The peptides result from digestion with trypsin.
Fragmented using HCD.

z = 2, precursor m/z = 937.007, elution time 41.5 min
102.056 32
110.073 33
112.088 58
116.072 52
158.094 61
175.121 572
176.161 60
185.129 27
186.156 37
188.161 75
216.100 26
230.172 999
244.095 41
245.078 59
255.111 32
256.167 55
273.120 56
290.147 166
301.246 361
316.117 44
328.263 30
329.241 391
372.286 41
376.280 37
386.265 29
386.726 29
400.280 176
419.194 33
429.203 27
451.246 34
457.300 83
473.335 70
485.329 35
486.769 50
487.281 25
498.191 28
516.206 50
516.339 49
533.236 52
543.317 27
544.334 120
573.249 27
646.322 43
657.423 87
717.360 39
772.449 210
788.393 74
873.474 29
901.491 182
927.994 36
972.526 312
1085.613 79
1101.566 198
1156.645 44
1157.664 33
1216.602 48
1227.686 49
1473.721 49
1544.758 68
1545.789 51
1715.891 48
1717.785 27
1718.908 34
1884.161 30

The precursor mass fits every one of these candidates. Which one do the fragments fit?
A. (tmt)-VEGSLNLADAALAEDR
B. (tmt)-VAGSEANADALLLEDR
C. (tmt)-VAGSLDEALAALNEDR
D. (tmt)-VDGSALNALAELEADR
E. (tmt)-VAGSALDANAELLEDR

The answer is C. Ion matches (b and y): 5 for A, 9 for B, 24 for C, 6 for D and 9 for E.

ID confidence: 99%
Ion assignments:
mz,ion
102.06,E immonium
112.09,R-NH3 immonium
158.09,y1-NH3
175.12,y1
185.13,internal AL
216.10,internal AGS
230.17,tag ion
244.10,internal NE
245.08,internal DE
256.17,internal ALA
273.12,y2-NH3
290.15,y2
301.25,a1
316.12,internal DEA
329.24,b1
372.29,a2
400.28,b2
419.19,y3
429.20,internal LDEA
451.25,y8++
457.30,b3
486.77,y9++
516.21,y4-NH3
516.34,a4
533.24,y4
544.33,b4
646.32,y5
657.42,b5
717.36,y6
772.45,b6
788.39,y7
901.49,b7
927.99,precursor-H2O++
972.53,b8
1085.61,b9
1101.57,y10
1156.65,b10
1216.60,y11
1227.69,b11
1473.72,y14
1544.76,y15